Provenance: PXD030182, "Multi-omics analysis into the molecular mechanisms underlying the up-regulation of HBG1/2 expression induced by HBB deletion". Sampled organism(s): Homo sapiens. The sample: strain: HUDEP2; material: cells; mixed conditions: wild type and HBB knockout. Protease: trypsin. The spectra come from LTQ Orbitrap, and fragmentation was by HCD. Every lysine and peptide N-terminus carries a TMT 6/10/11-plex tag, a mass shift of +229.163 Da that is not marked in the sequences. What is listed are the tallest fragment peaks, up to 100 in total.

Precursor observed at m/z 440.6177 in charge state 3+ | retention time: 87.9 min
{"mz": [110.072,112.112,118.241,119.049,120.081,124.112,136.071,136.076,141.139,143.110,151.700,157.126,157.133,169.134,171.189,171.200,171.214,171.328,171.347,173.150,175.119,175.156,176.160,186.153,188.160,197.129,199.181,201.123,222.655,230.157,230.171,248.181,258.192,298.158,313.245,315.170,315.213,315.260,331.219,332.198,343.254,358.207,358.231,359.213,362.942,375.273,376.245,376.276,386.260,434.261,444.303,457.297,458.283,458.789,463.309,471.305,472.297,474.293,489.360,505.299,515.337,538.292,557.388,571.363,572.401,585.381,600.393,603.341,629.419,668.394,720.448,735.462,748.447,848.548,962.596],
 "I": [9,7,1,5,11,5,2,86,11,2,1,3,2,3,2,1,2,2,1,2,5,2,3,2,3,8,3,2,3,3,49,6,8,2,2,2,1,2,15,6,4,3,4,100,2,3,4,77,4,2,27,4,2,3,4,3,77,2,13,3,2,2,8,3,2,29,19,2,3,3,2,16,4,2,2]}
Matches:
* EILYT(-h2o)LK 0.80
* EIIYT(-h2o)LK 0.10
Measured neutral mass: 1318.831 Da
Peak labels (top candidate): [(136.076, "imm Y"), (169.134, "internal-T(-h2o)L-28"), (197.129, "internal-T(-h2o)L"), (230.171, "cleaved tag"), (331.219, "a1"), (359.213, "b1"), (376.276, "y1"), (444.303, "a2"), (472.297, "b2"), (489.360, "y2"), (557.388, "a3"), (572.401, "y3"), (585.381, "b3"), (720.448, "a4"), (735.462, "y4"), (748.447, "b4"), (848.548, "y5")]